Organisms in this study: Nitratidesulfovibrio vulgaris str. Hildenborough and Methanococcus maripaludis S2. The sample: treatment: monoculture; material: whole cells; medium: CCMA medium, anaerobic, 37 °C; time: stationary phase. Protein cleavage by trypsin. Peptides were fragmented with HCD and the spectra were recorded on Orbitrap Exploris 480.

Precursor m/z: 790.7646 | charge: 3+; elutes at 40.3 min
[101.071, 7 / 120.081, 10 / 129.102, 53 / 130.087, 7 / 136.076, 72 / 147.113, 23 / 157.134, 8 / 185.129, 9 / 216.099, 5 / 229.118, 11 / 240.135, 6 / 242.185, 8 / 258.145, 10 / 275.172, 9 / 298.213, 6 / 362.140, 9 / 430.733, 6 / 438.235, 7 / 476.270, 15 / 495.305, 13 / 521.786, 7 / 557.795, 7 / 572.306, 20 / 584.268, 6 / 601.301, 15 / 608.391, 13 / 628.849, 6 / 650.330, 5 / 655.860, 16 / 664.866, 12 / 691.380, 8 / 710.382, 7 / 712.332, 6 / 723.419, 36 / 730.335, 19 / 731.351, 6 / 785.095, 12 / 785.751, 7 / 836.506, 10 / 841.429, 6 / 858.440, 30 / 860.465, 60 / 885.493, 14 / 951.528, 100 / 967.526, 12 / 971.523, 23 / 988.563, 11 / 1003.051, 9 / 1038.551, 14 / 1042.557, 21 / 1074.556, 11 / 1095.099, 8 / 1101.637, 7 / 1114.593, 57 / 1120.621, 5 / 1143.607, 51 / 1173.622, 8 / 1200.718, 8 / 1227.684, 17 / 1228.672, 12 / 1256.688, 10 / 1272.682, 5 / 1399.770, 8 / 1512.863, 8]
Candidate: RGPLALDLDYITAIKEYYQK
Certainty: 99%
Mods: none; Monoisotopic mass: 2369.2631 Da; Explained intensity: 78%; Cleavages seen: 15 of 19; Order not shown by the fragments: R1-A5
Fragment annotation:
y1	147.113
y2	275.172
y3	438.235
y4	601.301
y5	730.335
y6	858.440
y7	971.523
y8	1042.557
y8^2	521.786
y9	1143.607
y9^2	572.306
y10	1256.688
y10^2	628.849
y11^2	710.382
b5	495.305
b6	608.391
b7	723.419
b8	836.506
b9	951.528
b9^2	476.270
b10	1114.593
b10^2	557.795
b11	1227.684
b12^2	664.866
b13	1399.770
b14	1512.863
b16^2	885.493
y1-H2O	129.102
y1-NH3	130.087
y2-NH3	258.145
y4-NH3	584.268
y5-H2O	712.332
b12-H2O^2	655.860
b13-H2O^2	691.380
parent-NH3^3	785.095
int. LA-CO	157.134
int. LA	185.129
int. LD	229.118
int. IK	242.185
int. LAL	298.213
immonium Q	101.071
immonium Y	136.076